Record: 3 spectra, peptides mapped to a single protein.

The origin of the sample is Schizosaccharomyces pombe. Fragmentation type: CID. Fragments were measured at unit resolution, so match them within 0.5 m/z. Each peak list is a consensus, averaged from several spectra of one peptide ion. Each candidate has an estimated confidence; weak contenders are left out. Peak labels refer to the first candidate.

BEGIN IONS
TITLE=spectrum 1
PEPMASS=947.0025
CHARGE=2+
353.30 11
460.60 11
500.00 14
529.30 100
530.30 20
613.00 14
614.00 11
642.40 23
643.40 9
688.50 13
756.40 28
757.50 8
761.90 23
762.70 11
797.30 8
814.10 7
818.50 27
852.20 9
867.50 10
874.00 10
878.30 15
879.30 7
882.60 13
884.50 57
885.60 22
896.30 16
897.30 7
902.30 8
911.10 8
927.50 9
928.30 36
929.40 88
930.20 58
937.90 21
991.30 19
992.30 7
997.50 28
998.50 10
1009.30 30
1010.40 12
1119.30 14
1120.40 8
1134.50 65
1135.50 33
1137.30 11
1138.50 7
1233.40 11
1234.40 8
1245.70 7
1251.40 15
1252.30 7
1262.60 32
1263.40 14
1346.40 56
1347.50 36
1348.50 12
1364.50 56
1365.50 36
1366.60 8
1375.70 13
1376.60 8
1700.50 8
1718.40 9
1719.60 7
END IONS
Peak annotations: 529.30 -> y(4); 642.40 -> y(5); 756.40 -> y(6); 884.50 -> y(7); 997.50 -> y(8); 1134.50 -> y(9); 1262.60 -> y(10); 1375.70 -> y(11); 688.50 -> y(11) 2+; 761.90 -> y(12) 2+; 818.50 -> y(13) 2+; 882.60 -> y(14) 2+; 896.30 -> b(7); 1009.30 -> b(8); 1251.40 -> b(10); 1364.50 -> b(11); 1245.70 -> y(10)-NH3; 353.30 -> b(3)-H2O; 878.30 -> b(7)-H2O; 937.90 -> precursor-H2O 2+; 530.30 -> y(4) isotope; 643.40 -> y(5) isotope; 757.50 -> y(6) isotope; 885.60 -> y(7) isotope; 897.30 -> b(7) isotope; 998.50 -> y(8) isotope; 1010.40 -> b(8) isotope; 1135.50 -> y(9) isotope; 1252.30 -> b(10) isotope; 1263.40 -> y(10) isotope; 1365.50 -> b(11) isotope; 1376.60 -> y(11) isotope
Call: EQLFLQHIQNLPQER, 99%

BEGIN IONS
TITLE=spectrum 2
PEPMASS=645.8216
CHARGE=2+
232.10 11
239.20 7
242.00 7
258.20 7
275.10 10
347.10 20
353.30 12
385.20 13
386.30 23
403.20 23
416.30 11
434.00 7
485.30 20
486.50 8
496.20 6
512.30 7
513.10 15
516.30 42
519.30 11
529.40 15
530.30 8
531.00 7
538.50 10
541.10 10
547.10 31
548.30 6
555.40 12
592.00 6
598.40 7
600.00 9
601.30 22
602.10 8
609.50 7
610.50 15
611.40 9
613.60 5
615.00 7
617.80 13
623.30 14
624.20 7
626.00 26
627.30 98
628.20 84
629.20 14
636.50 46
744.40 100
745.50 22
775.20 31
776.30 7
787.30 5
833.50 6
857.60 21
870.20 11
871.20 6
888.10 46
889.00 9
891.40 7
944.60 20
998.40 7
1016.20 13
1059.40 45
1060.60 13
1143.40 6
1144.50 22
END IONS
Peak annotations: 275.10 -> y(2); 403.20 -> y(3); 516.30 -> y(4); 744.40 -> y(6); 857.60 -> y(7); 944.60 -> y(8); 1059.40 -> y(9); 610.50 -> y(10) 2+; 232.10 -> b(2); 347.10 -> b(3); 434.00 -> b(4); 547.10 -> b(5); 775.20 -> b(7); 888.10 -> b(8); 1144.50 -> b(10); 258.20 -> y(2)-NH3; 385.20 -> y(3)-H2O; 998.40 -> b(9)-H2O; 636.50 -> precursor-H2O 2+; 745.50 -> y(6) isotope; 776.30 -> b(7) isotope; 889.00 -> b(8) isotope; 1060.60 -> y(9) isotope
Call: AC(+57.02)DSLVELQQK, 99%

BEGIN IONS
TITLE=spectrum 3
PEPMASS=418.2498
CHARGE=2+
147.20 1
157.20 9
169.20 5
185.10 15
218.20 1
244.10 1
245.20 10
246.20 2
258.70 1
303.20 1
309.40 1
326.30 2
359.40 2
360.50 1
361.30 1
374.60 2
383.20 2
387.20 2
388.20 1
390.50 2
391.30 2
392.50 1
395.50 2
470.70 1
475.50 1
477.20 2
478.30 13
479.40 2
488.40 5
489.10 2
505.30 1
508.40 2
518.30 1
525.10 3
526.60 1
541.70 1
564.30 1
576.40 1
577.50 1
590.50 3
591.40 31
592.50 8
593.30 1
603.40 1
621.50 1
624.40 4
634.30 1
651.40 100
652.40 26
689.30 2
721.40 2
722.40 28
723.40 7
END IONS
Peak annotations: 488.40 -> y(4); 651.40 -> y(5); 722.40 -> y(6); 185.10 -> b(2); 590.50 -> b(5); 689.30 -> b(6); 157.20 -> a(2); 652.40 -> y(5) isotope; 723.40 -> y(6) isotope
Call: IAYELVK, 99%

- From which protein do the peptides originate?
  Probable catechol O-methyltransferase 1 (SPBC119.03, O42898).

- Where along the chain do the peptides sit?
  EQLFLQHIQNLPQER (12-26), IAYELVK (114-120), ACDSLVELQQK (135-145).

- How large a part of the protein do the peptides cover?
  Sequence coverage is 12% (33 of 266 residues).